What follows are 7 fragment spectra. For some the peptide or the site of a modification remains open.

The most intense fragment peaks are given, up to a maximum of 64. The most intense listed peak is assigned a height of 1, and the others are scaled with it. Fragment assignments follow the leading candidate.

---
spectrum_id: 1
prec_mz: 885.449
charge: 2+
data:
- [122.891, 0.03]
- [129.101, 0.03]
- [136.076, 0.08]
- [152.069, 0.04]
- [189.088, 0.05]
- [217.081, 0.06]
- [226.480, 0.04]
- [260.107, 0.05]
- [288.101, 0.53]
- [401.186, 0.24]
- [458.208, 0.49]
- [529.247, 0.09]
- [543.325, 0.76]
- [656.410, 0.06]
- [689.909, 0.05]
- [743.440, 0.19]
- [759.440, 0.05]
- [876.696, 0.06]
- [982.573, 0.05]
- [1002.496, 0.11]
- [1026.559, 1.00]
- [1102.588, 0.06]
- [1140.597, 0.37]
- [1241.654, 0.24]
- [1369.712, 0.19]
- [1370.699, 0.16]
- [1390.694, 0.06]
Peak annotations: [(260.107, "a2"), (288.101, "b2"), (401.186, "b3"), (458.208, "b4"), (529.247, "b5"), (543.325, "y5"), (656.410, "y6"), (743.440, "y7"), (1026.559, "y10"), (1140.597, "y11"), (1241.654, "y12"), (1369.712, "y14")]
Rank 1: [+27.9949]-QMLGATNPADSLPGTIR
Confidence: 90%

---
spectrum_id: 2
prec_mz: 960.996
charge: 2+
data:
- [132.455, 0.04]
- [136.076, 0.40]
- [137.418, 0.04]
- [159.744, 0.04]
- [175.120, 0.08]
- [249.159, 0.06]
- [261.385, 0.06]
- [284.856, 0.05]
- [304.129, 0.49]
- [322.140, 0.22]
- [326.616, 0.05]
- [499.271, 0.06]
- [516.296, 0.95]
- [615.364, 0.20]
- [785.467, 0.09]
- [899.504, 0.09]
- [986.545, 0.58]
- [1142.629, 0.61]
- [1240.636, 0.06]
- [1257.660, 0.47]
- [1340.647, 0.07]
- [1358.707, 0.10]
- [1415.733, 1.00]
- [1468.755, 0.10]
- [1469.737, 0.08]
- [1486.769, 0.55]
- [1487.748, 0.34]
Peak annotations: [(136.076, "immonium Y"), (175.120, "y1"), (304.129, "b3-H2O"), (322.140, "b3"), (499.271, "y4-NH3"), (516.296, "y4"), (615.364, "y5"), (785.467, "y7"), (899.504, "y8"), (986.545, "y9"), (1142.629, "y11"), (1240.636, "y12-NH3"), (1257.660, "y12"), (1358.707, "y13"), (1415.733, "y14"), (1468.755, "y15-H2O"), (1469.737, "y15-NH3"), (1486.769, "y15")]
Rank 1: GTYIAGTN[+0.9840]GVSNGLVPMLR
Confidence: 99%

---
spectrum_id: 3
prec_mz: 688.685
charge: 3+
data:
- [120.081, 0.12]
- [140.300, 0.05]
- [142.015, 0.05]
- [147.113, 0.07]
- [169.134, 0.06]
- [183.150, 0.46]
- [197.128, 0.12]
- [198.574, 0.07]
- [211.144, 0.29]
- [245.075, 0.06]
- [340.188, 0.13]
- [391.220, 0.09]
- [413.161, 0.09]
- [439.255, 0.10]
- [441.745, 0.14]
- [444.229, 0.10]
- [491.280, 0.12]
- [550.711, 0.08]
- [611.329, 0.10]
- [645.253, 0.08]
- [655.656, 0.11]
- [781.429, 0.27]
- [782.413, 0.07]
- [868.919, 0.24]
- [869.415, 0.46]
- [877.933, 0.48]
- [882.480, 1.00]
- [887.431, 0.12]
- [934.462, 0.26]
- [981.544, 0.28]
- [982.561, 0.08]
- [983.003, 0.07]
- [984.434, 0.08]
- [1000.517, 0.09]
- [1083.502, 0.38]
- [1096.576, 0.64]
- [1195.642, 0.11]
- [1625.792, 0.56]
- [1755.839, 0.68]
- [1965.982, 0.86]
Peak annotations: [(147.113, "y1"), (169.134, "a2"), (183.150, "internal PI-CO"), (197.128, "b2"), (211.144, "internal PI"), (245.075, "internal DE"), (340.188, "internal PIE"), (391.220, "y8 2+"), (439.255, "b4"), (441.745, "y9 2+"), (491.280, "y10 2+"), (611.329, "y6"), (781.429, "y8"), (868.919, "y16-H2O 2+"), (869.415, "b7"), (877.933, "y16 2+"), (882.480, "y9"), (934.462, "y17 2+"), (981.544, "y10"), (983.003, "y18 2+"), (1083.502, "b9"), (1096.576, "y11"), (1195.642, "y12"), (1625.792, "y15")]
Rank 1: VPIEWDEVDVTAVRGPD[-18.0106]GK
Confidence: 80%
Runners-up: none of these 20%

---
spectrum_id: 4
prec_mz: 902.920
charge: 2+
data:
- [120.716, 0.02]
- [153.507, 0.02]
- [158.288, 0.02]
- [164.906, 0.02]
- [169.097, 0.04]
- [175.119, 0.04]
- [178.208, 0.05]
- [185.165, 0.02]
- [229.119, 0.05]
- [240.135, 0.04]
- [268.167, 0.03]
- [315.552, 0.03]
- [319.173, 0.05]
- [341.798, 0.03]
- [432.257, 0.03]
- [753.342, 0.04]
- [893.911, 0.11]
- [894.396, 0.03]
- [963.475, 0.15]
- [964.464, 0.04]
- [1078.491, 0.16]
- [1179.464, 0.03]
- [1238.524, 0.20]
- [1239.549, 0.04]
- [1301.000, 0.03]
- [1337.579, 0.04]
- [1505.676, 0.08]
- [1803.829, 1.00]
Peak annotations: [(169.097, "internal AP"), (175.119, "y1"), (229.119, "b2"), (240.135, "internal APA"), (268.167, "internal PAV"), (319.173, "y3"), (432.257, "y4"), (753.342, "y14 2+"), (893.911, "parent-H2O 2+"), (894.396, "parent-NH3 2+"), (963.475, "y9"), (1078.491, "y10"), (1238.524, "y11"), (1337.579, "y12"), (1505.676, "y14")]
Rank 1: VEAPAVC[+57.0215]N[+0.9840]SC[+57.0215]NAVISGR
Confidence: 80%
Runners-up: VEAPAVC[+57.0215]NSC[+57.0215]N[+0.9840]AVISGR 15%

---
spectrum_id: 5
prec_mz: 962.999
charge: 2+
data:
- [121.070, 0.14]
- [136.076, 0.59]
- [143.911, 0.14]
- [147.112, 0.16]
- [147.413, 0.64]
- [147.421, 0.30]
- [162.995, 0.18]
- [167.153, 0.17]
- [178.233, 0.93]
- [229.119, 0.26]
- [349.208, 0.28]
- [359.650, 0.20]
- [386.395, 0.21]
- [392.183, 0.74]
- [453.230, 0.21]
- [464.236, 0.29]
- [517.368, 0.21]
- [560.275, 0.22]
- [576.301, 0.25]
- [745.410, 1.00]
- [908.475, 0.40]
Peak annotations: [(136.076, "immonium Y"), (147.112, "y1"), (229.119, "b2"), (349.208, "y3"), (392.183, "b3"), (464.236, "y4"), (576.301, "b5"), (745.410, "y7"), (908.475, "y8")]
Rank 1: DLYLAAEQIYPAIN[+0.9840]TTK
Confidence: 98%

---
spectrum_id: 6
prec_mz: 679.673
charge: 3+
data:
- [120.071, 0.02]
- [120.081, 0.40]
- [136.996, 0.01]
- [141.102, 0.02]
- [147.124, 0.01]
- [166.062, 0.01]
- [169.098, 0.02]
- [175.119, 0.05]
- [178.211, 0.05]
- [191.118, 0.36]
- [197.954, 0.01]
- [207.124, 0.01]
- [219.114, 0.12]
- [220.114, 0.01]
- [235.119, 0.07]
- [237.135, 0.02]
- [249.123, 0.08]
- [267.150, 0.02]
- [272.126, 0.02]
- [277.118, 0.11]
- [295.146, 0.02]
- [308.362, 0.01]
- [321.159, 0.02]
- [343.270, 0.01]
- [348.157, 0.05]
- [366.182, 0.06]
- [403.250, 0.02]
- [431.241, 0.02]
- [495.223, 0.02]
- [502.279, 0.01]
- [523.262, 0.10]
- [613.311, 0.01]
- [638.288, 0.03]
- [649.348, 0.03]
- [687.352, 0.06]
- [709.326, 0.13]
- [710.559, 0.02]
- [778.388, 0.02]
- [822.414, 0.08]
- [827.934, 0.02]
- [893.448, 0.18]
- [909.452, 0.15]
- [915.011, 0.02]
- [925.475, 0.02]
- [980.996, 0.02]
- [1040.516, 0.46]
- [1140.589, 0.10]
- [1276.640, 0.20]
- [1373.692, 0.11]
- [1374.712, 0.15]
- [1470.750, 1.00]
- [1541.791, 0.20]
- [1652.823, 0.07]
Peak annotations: [(120.081, "immonium F"), (141.102, "internal AP-CO"), (169.098, "internal AP"), (175.119, "y1"), (191.118, "a2"), (207.124, "internal PH-CO"), (219.114, "b2"), (235.119, "internal PH"), (237.135, "internal HV"), (249.123, "internal FE-CO"), (267.150, "internal FF-CO"), (277.118, "internal FE"), (295.146, "internal FF"), (321.159, "y2-NH3"), (348.157, "internal FEA"), (366.182, "b3"), (431.241, "internal PPHV"), (495.223, "b4"), (523.262, "y4"), (638.288, "y5"), (649.348, "internal PPHVFA"), (687.352, "y12 2+"), (709.326, "y6"), (822.414, "y7"), (893.448, "y8"), (909.452, "y16 2+"), (1040.516, "y9"), (1276.640, "y11"), (1373.692, "y12"), (1470.750, "y13"), (1541.791, "y14"), (1652.823, "y15-H2O")]
Rank 1: AFFEAPPHVFAIADNAYR picked at isotope +1
Confidence: 99%

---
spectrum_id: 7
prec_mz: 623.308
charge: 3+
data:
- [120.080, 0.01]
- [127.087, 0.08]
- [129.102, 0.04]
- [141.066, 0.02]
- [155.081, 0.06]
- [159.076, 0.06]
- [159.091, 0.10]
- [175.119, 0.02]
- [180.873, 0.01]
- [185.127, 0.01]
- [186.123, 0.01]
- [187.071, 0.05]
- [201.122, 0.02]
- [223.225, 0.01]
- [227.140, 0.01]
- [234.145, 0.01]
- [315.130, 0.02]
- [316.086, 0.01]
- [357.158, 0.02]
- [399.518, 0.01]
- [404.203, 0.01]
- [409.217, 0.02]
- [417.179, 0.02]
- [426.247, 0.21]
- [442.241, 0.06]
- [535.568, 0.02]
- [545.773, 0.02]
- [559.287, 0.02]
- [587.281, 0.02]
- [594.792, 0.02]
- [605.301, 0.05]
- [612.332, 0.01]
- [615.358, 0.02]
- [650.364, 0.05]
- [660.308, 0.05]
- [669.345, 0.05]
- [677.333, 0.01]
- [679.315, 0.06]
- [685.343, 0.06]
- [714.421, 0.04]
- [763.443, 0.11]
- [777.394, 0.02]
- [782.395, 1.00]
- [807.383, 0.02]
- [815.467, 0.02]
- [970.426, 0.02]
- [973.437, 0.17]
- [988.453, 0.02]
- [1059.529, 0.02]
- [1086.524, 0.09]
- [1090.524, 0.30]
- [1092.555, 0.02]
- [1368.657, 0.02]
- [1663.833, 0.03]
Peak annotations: [(120.080, "immonium F"), (127.087, "internal PG-CO"), (155.081, "internal PG"), (159.076, "a2"), (159.091, "immonium W"), (175.119, "y1"), (186.123, "internal GK"), (187.071, "b2"), (227.140, "internal LP[+15.9949]"), (315.130, "b3"), (357.158, "internal P[+15.9949]GW"), (409.217, "y4-NH3"), (417.179, "internal PGFD"), (426.247, "y4"), (587.281, "internal PGFDGL"), (612.332, "y5"), (669.345, "y6"), (777.394, "y15 2+"), (782.395, "y7"), (973.437, "b10"), (1086.524, "b11"), (1368.657, "y13"), (1663.833, "y16-H2O")]
Rank 1: GEQGKPGFDGLP[+15.9949]GWPGPR
Confidence: 70%
Runners-up: none of these 30%

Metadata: The study covers Spodoptera frugiperda and Trichoplusia ni. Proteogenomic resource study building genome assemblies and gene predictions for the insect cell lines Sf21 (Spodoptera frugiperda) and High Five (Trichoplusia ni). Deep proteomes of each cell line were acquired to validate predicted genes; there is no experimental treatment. Digest: trypsin. Charge deconvolution was applied to those fragments whose charge was readable.